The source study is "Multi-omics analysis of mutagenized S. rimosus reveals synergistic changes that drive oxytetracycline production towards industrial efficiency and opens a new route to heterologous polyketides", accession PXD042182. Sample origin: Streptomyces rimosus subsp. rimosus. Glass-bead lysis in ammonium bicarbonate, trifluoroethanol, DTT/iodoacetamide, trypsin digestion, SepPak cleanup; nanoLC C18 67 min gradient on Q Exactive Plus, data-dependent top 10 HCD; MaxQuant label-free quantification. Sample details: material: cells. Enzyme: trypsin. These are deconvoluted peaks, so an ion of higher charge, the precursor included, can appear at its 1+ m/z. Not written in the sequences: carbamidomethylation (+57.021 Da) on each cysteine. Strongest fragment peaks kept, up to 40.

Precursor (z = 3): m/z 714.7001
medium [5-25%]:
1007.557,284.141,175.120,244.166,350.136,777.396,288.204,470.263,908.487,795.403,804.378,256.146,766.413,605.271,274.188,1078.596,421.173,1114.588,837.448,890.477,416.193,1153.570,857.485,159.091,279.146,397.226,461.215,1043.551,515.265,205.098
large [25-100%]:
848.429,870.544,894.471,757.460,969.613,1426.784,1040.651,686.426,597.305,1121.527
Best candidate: PWLAEPTLISADPGSHPEPK
Posterior probability: 0.90
Other possibilities: n/a
Modifications: none; Formula: C98H148N24O30; Error: -0.4 ppm; Cleavages seen: 9 of 19; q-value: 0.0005; Taxon: Streptomyces rimosus; Measured neutral mass: 2141.078 Da; Cleavage: one end was not made by the enzyme; Order not fixed by the main ion series: P1-W2, A4-E5, P6-T7, S10-D12, P13-H16, P17-E18, P19-K20
Peak labels: 159.09 is immonium W; 244.17 is y2; 256.15 is a2; 284.14 is b2; 397.23 is b3; 461.22 is internal HPEP; 470.26 is y4; 597.31 is b5; 605.27 is internal PGSHPE; 777.40 is b7-H2O; 795.40 is b7; 848.43 is y8; 890.48 is b8-H2O; 908.49 is b8; 1121.53 is y11